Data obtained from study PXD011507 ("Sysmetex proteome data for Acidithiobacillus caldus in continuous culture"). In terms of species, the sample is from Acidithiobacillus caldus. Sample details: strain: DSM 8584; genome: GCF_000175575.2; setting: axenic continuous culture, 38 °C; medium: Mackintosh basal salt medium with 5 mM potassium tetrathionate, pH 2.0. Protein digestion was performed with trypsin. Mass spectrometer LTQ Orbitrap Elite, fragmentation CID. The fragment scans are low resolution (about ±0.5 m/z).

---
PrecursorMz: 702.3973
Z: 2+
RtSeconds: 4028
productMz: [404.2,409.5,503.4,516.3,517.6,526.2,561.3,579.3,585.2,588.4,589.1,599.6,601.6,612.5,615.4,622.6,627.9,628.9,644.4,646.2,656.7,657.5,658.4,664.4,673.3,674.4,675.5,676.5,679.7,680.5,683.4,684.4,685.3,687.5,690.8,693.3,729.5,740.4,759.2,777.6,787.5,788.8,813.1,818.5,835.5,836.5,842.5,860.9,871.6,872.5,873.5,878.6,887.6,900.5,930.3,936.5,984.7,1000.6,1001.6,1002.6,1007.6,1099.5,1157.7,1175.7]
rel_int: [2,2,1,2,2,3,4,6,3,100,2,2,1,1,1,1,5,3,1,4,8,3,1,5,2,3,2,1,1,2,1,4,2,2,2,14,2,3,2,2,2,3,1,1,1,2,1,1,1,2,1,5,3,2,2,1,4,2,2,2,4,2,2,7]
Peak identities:
y4	404.2
y6 +FI	664.4
y7 +L	777.6
y8 +T	878.6
y9 +E	1007.6
y11 +PA	1175.7
y11++	588.4
b5	526.2
b7 +TL	740.4
b8 +F	887.6
prec-H2O++	693.3
Interpretation: LDPAETLFIVASK
Assignment confidence: 99%
Modified residues: none; Chemical formula: C65H106N14O20; Calculated mass: 1402.7708 Da; Explained intensity: 56%; Backbone bonds with an ion: 7 of 12; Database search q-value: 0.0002; Taxon: Acidithiobacillus caldus; Neutral mass: 1402.780 Da; Residues the ladder does not order: L1-D2, P3-A4, V10-K13